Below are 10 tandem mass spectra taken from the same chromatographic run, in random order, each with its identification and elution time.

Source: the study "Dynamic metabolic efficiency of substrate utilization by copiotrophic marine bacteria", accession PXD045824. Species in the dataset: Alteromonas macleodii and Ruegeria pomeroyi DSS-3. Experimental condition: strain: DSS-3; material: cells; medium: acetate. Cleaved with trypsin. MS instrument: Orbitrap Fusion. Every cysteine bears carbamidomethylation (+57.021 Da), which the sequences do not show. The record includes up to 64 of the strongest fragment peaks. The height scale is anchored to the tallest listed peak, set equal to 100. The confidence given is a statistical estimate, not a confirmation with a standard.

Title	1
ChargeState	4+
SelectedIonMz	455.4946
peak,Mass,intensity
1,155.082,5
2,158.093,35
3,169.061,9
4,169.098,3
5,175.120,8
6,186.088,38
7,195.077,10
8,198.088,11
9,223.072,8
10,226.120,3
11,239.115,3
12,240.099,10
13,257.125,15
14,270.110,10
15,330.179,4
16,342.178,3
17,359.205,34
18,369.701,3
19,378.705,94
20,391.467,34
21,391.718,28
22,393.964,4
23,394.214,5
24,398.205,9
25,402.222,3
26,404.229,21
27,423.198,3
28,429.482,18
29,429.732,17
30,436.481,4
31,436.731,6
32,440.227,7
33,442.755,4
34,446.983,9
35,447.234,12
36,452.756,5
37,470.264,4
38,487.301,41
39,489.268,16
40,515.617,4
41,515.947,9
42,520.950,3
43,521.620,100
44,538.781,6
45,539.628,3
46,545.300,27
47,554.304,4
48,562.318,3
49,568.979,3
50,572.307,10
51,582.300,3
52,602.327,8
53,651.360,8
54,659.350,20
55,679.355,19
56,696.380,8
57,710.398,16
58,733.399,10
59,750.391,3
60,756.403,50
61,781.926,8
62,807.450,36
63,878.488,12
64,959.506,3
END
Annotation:
175.120 y1
359.205 y3
487.301 y4
602.327 y5
659.350 y6
330.179 y6^2
756.403 y7
378.705 y7^2
442.755 y8^2
562.318 y11^2
470.264 y13^3
733.399 y14^2
489.268 y14^3
781.926 y15^2
521.620 y15^3
391.467 y15^4
545.300 y16^3
568.979 y17^3
186.088 b2
257.125 b3
342.178 y3-NH3
369.701 y7-H2O^2
696.380 y13-NH3^2
169.061 b2-NH3
239.115 b3-H2O
240.099 b3-NH3
572.307 b12-NH3^2
158.093 a2
155.082 int PG
169.098 int AP
226.120 int APG
270.110 int PGD
398.205 int KPGD
440.227 int PGER
391.718 y15^4 13C
Call: NAAPGERPAAKPGDKPSR
Confidence: confident, 99%
RT (min): 27.8

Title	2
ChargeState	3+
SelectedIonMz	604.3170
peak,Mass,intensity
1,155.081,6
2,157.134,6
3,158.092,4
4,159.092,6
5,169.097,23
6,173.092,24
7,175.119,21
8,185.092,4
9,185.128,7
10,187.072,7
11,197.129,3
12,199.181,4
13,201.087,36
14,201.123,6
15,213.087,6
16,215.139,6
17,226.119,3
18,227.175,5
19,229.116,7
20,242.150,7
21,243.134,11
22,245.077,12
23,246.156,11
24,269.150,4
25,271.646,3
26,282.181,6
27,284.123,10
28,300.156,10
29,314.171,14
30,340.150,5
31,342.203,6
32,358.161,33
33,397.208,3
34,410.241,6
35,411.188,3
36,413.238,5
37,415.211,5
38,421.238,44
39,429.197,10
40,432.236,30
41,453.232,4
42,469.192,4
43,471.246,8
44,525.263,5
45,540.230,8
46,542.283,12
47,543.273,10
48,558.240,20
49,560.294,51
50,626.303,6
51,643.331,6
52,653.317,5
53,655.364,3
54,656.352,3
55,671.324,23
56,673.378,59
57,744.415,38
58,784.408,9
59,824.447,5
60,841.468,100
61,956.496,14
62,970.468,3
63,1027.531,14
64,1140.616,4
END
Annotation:
175.119 y1
246.156 y2
432.236 y3
560.294 y4
673.378 y5
744.415 y6
841.468 y7
421.238 y7^2
956.496 y8
1027.531 y9
1140.616 y10
201.087 b2
314.171 b3
558.240 b5
671.324 b6
784.408 b7
970.468 b9
158.092 y1-NH3
415.211 y3-NH3
542.283 y4-H2O
543.273 y4-NH3
656.352 y5-NH3
824.447 y7-NH3
540.230 b5-H2O
653.317 b6-H2O
173.092 a2
643.331 a6
157.134 int LA-CO
169.097 int PA
185.092 int DP-CO
185.128 int LA
187.072 int AD
199.181 int LL-CO
213.087 int DP
215.139 int EI-CO
227.175 int LL
242.150 int LQ
243.134 int EI
245.077 int ED
282.181 int PAL
284.123 int ADP
300.156 int LAD
340.150 int IED-H2O
342.203 int DLL
358.161 int IED
397.208 int LADP
410.241 int PALQ
413.238 int DLLA
471.246 int IEDL
159.092 Imm-W
Call: AEIEDLLADPALQWAR
Confidence: confident, 98%
RT (min): 128.3

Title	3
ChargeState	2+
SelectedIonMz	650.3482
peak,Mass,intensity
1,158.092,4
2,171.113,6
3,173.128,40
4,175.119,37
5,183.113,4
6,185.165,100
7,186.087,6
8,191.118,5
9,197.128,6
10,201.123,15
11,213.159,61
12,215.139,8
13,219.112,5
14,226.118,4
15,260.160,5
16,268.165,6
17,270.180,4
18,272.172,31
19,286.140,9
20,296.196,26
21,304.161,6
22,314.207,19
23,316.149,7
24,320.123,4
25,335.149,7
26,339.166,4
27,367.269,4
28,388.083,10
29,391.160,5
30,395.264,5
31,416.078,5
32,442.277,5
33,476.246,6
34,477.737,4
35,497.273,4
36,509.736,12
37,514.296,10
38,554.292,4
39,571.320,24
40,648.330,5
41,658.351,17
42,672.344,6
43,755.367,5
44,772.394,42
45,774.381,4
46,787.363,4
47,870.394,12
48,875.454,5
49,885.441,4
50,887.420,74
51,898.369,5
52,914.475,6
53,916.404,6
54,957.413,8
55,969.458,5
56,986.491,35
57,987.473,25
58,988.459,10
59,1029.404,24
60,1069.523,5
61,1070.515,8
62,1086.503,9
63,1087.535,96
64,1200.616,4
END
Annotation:
175.119 y1
304.161 y2
514.296 y4
571.320 y5
658.351 y6
772.394 y7
887.420 y8
986.491 y9
1087.535 y10
1200.616 y11
213.159 b2
314.207 b3
158.092 y1-NH3
497.273 y4-NH3
554.292 y5-NH3
755.367 y7-NH3
870.394 y8-NH3
969.458 y9-NH3
1069.523 y10-H2O
1070.515 y10-NH3
296.196 b3-H2O
395.264 b4-H2O
185.165 a2
173.128 int TV-CO
183.113 int TV-H2O
197.128 int IT-H2O
201.123 int TV
215.139 int IT
268.165 int GPL
316.149 int TVD
Call: VITVDNSGPLER
Confidence: confident, 99%
RT (min): 66.0

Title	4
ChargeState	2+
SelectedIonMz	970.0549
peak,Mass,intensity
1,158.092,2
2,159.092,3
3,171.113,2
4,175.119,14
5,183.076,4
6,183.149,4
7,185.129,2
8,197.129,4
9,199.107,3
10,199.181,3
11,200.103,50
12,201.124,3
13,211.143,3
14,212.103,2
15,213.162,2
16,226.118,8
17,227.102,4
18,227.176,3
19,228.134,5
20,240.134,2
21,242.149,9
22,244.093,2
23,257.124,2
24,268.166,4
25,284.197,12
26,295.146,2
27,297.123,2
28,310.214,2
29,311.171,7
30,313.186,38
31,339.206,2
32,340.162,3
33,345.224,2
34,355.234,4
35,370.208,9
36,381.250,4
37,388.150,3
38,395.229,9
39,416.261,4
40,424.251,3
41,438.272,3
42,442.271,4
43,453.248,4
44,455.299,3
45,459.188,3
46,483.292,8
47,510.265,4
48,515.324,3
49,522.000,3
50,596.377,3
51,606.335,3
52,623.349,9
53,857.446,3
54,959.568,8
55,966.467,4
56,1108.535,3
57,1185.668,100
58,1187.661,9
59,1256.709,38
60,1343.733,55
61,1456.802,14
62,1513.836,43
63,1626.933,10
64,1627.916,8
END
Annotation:
175.119 y1
345.224 y3
416.261 y4
515.324 y5
959.568 y9
1185.668 y11
1256.709 y12
1343.733 y13
1456.802 y14
1513.836 y15
1626.933 y16
200.103 b2
313.186 b3
483.292 b5
596.377 b6
158.092 y1-NH3
183.076 b2-NH3
455.299 a5
171.113 int LG
199.107 int PE-CO
199.181 int LL-CO
201.124 int LS
227.102 int PE
227.176 int LL
228.134 int VAG
242.149 int QL
284.197 int LLG
355.234 int QLL
459.188 int PEMT
Call: AQLLGLSAPEMTVLVAGLR
Confidence: confident, 99%
RT (min): 137.6

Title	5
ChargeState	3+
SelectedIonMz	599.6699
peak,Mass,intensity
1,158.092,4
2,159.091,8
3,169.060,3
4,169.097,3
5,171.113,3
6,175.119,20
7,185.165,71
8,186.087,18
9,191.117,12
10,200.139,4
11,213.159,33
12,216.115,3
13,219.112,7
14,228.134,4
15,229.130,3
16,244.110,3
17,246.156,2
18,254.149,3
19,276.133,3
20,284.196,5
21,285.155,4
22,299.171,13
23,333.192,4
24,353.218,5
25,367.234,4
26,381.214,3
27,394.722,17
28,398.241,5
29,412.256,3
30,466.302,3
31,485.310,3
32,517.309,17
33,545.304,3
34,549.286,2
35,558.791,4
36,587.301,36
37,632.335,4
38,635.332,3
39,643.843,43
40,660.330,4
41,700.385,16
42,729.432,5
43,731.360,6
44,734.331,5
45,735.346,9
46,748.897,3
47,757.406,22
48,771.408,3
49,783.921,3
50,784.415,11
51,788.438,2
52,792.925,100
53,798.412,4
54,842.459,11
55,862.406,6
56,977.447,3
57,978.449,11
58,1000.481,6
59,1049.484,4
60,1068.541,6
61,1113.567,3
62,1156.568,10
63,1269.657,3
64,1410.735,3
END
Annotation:
175.119 y1
246.156 y2
517.309 y5
632.335 y6
788.438 y7
394.722 y7^2
558.791 y10^2
587.301 y11^2
643.843 y12^2
700.385 y13^2
757.406 y14^2
792.925 y15^2
842.459 y16^2
213.159 b2
284.196 b3
398.241 b4
158.092 y1-NH3
229.130 y2-NH3
771.408 y7-NH3
1000.481 y9-NH3
1156.568 y11-NH3
1269.657 y12-NH3
635.332 y12-NH3^2
748.897 y14-NH3^2
783.921 y15-H2O^2
784.415 y15-NH3^2
381.214 b4-NH3
185.165 a2
171.113 int VA
186.087 int AN
200.139 int NL-CO
228.134 int NL
285.155 int VAN
299.171 int ANL
412.256 int ANLL
Call: LVANLLGVNDRDSALAR
Confidence: confident, 99%
RT (min): 88.3

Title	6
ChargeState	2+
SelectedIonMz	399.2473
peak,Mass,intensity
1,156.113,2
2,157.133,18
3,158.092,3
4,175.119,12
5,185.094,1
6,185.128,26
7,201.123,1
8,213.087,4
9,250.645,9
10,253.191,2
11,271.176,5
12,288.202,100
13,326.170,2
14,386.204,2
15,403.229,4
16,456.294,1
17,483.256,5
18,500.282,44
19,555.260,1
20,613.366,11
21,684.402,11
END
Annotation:
175.119 y1
288.202 y2
403.229 y3
500.282 y4
250.645 y4^2
613.366 y5
684.402 y6
185.128 b2
158.092 y1-NH3
271.176 y2-NH3
386.204 y3-NH3
483.256 y4-NH3
157.133 a2
213.087 int PD
326.170 int IPD
Call: LAIPDLR
Confidence: confident, 99%
RT (min): 83.4

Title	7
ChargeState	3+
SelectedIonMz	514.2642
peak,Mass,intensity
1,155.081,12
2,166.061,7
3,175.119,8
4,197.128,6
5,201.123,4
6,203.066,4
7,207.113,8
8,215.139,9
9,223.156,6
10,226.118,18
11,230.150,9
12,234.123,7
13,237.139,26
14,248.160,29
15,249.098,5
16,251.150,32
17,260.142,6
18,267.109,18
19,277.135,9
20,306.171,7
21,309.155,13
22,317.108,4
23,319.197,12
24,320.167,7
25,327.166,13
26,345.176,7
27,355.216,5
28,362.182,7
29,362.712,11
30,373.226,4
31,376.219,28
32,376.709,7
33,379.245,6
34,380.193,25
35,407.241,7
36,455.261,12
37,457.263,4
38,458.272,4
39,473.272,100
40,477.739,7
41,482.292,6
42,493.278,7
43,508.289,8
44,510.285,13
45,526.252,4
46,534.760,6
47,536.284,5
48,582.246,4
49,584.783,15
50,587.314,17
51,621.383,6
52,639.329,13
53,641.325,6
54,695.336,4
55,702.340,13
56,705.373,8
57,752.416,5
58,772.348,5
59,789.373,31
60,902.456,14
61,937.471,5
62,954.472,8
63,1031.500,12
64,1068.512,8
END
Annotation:
248.160 y2
319.197 y3
376.219 y4
473.272 y5
237.139 y5^2
587.314 y6
702.340 y7
789.373 y8
902.456 y9
1031.500 y10
584.783 y11^2
641.325 y12^2
705.373 y13^2
260.142 b2
373.226 b3
510.285 b4
639.329 b5
320.167 b5^2
752.416 b6
376.709 b6^2
954.472 b8
477.739 b8^2
1068.512 b9
534.760 b9^2
230.150 y2-H2O
455.261 y5-H2O
772.348 y8-NH3
355.216 b3-H2O
526.252 b9-NH3^2
482.292 a4
155.081 int PG
201.123 int LS
203.066 int SD
223.156 int LH-CO
226.118 int PGA
249.098 int HE-H2O
251.150 int LH
267.109 int HE
317.108 int SDN
327.166 int PGAT
362.182 int LHE-H2O
379.245 int KLH
380.193 int LHE
493.278 int LHEL
508.289 int KLHE
Call: MKLHELSDNPGATK
Confidence: confident, 99%
RT (min): 47.9

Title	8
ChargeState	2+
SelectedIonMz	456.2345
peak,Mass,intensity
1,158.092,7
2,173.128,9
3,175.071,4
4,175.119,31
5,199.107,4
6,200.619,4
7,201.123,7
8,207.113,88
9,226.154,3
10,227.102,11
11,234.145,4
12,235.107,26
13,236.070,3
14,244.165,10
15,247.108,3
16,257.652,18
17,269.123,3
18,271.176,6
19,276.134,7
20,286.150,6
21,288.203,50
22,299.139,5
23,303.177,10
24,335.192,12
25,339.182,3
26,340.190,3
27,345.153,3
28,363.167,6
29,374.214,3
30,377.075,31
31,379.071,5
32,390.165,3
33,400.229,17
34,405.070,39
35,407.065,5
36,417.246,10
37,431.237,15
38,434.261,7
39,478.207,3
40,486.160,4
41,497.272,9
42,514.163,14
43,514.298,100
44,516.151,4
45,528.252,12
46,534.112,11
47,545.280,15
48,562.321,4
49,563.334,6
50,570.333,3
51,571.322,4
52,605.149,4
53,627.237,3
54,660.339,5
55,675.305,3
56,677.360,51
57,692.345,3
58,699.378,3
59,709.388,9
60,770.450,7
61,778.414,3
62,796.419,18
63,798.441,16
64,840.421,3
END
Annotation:
175.119 y1
288.203 y2
417.246 y3
514.298 y4
257.652 y4^2
677.360 y5
339.182 y5^2
840.421 y6
235.107 b2
158.092 y1-NH3
271.176 y2-NH3
497.272 y4-NH3
660.339 y5-NH3
207.113 a2
199.107 int PE-CO
227.102 int PE
390.165 int YPE
Call: AYYPEIR
Confidence: confident, 99%
RT (min): 63.0

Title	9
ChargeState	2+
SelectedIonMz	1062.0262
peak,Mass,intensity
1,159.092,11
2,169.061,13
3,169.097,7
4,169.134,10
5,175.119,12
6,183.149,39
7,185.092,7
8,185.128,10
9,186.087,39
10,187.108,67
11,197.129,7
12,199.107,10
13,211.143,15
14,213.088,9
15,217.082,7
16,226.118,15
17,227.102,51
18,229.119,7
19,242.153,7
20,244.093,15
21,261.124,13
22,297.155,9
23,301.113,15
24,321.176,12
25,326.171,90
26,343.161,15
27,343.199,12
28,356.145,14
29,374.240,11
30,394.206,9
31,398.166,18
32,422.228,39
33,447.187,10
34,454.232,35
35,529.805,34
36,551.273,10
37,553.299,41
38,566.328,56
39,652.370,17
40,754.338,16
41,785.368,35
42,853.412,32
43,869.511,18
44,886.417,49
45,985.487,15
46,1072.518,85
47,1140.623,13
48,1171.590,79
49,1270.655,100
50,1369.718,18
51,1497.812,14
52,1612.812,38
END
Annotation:
321.176 y3
422.228 y4
551.273 y5
785.368 y7
886.417 y8
985.487 y9
1072.518 y10
1171.590 y11
1270.655 y12
1369.718 y13
1612.812 y15
186.087 b2
301.113 b3
398.166 b4
754.338 b7
853.412 b8
169.061 b2-NH3
169.097 int VS-H2O
183.149 int PI-CO
185.092 int DP-CO
187.108 int VS
211.143 int PI
213.088 int DP
229.119 int ID
244.093 int DQ
326.171 int DPI
343.161 int DQV
454.232 int PIDQ
553.299 int PIDQV
652.370 int PIDQVV
Call: NADPIDQVVVSVTSFETSSK
Confidence: confident, 99%
RT (min): 130.7

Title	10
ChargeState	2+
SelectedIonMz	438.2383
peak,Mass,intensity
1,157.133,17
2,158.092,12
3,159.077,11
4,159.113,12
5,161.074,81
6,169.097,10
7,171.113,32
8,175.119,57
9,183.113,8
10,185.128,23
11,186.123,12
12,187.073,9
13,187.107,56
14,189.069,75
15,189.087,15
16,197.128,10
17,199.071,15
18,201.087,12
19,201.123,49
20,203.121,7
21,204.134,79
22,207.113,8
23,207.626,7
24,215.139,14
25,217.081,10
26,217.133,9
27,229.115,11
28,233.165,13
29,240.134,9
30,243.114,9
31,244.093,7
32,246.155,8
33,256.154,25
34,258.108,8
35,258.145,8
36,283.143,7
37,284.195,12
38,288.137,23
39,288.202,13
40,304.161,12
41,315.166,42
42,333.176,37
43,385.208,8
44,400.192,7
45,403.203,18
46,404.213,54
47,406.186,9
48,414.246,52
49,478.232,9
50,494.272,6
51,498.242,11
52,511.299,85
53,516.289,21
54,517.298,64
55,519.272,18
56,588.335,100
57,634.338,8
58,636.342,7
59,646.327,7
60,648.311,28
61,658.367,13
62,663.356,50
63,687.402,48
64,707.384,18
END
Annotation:
204.134 y2
333.176 y3
404.213 y4
517.298 y5
588.335 y6
687.402 y7
189.069 b2
288.137 b3
186.123 y2-H2O
187.107 y2-NH3
315.166 y3-H2O
161.074 a2
157.133 int AL-CO
159.077 int EG-CO
171.113 int VA
185.128 int AL
187.073 int EG
201.087 int AE
258.108 int AEG
284.195 int VAL
385.208 int ALAE
Call: GMVALAEGK
Confidence: probable, 90%
RT (min): 57.4